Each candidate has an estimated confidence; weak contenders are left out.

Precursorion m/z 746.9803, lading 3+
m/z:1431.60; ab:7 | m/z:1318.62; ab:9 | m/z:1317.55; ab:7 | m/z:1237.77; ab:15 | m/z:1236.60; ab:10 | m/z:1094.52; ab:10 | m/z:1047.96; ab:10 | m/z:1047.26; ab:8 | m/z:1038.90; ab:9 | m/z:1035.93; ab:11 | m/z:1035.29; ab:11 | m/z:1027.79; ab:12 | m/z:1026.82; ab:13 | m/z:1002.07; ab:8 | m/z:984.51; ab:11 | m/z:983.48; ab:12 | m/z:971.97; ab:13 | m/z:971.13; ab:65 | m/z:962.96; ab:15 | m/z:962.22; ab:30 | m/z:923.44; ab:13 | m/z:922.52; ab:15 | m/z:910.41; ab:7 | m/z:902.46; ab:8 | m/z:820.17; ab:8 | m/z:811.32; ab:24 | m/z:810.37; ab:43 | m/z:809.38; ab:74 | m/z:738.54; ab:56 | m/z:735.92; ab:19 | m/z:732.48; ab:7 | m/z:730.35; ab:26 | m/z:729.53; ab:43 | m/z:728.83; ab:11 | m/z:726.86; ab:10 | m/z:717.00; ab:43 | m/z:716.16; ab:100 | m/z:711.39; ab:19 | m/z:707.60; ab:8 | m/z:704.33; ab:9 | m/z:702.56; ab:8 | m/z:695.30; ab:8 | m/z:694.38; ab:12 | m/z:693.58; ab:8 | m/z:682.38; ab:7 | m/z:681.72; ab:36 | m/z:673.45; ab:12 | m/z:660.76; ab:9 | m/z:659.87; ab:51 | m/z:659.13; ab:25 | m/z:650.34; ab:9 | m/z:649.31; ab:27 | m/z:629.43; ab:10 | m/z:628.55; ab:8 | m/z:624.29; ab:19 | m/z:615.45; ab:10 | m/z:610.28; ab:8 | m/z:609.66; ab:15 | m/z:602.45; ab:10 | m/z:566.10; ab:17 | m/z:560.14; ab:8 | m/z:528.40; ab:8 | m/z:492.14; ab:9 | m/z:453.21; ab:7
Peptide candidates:
- [Carbamidomethyl]-IEEQHEC[Carbamidomethyl]YGNIC[Carbamidomethyl]NDC[Carbamidomethyl]IK (medium, 65%)
- IEEQH[Carbamidomethyl]EC[Carbamidomethyl]YGNIC[Carbamidomethyl]NDC[Carbamidomethyl]IK (very low, 15%)
Positional isomers that this scan does not fully resolve.
Observed mass: 2237.919 Da
Annotation (best match):
649.31,y5
809.38,y6
922.52,y7
1035.29,y16++
694.38,b5
983.48,b7
492.14,b7++
602.45,b9++
1317.55,b10
716.16,b11++
910.41,b14++
1047.26,b16++
650.34,y5 isotope
810.37,y6 isotope

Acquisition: Taxonomy: Bacillus subtilis subsp. subtilis str. 168. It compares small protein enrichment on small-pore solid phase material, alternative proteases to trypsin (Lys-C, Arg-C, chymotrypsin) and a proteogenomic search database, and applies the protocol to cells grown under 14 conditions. Experimental condition: strain: 168 trp+; material: cells; extract: trypsin digest; method: LTQ Orbitrap Elite, CID. Proteolytic enzyme: trypsin. Fragmentation used: CID. Fragment m/z values are accurate only to about 0.5.